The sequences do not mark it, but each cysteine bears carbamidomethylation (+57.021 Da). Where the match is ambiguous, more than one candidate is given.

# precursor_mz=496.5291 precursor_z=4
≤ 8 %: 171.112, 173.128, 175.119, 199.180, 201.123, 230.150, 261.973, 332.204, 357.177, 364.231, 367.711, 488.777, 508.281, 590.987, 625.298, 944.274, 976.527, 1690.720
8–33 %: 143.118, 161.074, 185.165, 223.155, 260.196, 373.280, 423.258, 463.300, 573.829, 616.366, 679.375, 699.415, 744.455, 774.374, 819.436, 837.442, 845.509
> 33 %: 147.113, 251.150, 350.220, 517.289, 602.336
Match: VLHITDTGIGMTKQDLIK
Estimated confidence: 0.99
Mods: none
Theoretical neutral mass: 1982.0870 Da
Bonds covered: 14 of 17
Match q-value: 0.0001
Ion assignments:
147.113  y1+
260.196  y2+
373.280  y3+
616.366  y5+
744.455  y6+
845.509  y7+
423.258  y7++
488.777  y8++
517.289  y9++
573.829  y10++
602.336  y11++
590.987  y16+++
350.220  b3+
463.300  b4+
679.375  b6+
837.442  b8+
508.281  y9-H2O++
332.204  b3-H2O+
819.436  b8-H2O+
185.165  a2+
143.118  internal-GI-CO
171.112  internal-GI
223.155  internal-LH-CO
230.150  internal-TK
251.150  internal-LH
357.177  internal-QDL
364.231  internal-LHI

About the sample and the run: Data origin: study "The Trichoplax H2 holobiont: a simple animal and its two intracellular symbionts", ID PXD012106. The sample was prepared from Trichoplax sp. H2. Conditions of this sample: material: whole animals. Proteins were proteolysed with trypsin. MS instrument: Q Exactive | fragmentation: HCD.